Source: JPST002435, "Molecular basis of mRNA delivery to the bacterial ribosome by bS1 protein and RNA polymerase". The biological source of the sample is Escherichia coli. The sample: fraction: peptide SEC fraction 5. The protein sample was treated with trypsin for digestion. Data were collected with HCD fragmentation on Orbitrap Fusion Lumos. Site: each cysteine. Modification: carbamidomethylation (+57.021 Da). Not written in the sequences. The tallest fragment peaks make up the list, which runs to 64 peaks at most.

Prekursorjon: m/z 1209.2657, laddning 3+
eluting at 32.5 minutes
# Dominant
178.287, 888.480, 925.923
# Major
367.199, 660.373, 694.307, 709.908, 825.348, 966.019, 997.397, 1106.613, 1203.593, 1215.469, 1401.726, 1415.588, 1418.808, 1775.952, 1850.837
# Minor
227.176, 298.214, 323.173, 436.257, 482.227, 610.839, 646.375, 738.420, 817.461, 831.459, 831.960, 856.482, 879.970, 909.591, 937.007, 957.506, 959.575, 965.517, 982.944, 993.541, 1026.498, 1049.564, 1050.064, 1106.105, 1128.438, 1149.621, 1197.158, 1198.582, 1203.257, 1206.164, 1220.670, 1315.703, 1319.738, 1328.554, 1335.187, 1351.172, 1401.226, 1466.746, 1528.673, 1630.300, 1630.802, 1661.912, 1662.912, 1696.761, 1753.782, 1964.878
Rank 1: IIAVGHQHHLNVVGWNPGPALSISMGDMPDDGYK 0.99
Elemental formula: C161H245N45O47S2
Calculated monoisotopic mass: 3624.7606 Da
Precursor error: +4.0 ppm
Matched intensity: 86%
Bonds covered: 22 of 33
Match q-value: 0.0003
Order not shown by the fragments: V4-H8, L10-N11, P19-A20, G26-D27, P29-D30, G32-K34
Marked peaks:
mz,ion
367.199,y3
482.227,y4
694.307,y6
825.348,y7
997.397,y9
1128.438,y10
1215.469,y11
1328.554,y12
1415.588,y13
1528.673,y14
1696.761,y16
1753.782,y17
1850.837,y18
925.923,y18^2
1964.878,y19
982.944,y19^2
227.176,b2
298.214,b3
856.482,b8
993.541,b9
1220.670,b11
610.839,b11^2
1319.738,b12
660.373,b12^2
1418.808,b13
709.908,b13^2
738.420,b14^2
1661.912,b15
831.459,b15^2
1775.952,b16
888.480,b16^2
937.007,b17^2
965.517,b18^2
1049.564,b20^2
1106.105,b21^2
1149.621,b22^2
1206.164,b23^2
1401.226,b27^2
1466.746,b28^2
1630.300,b31^2
879.970,b16-NH3^2
1197.158,b23-H2O^2
1335.187,b26-NH3^2
1203.257,parent-H2O^3
1203.593,parent-NH3^3
323.173,internal PGPA
436.257,internal PGPAL
966.019,b18^2 isotope
1050.064,b20^2 isotope
1106.613,b21^2 isotope
1401.726,b27^2 isotope
1630.802,b31^2 isotope
1662.912,b15 isotope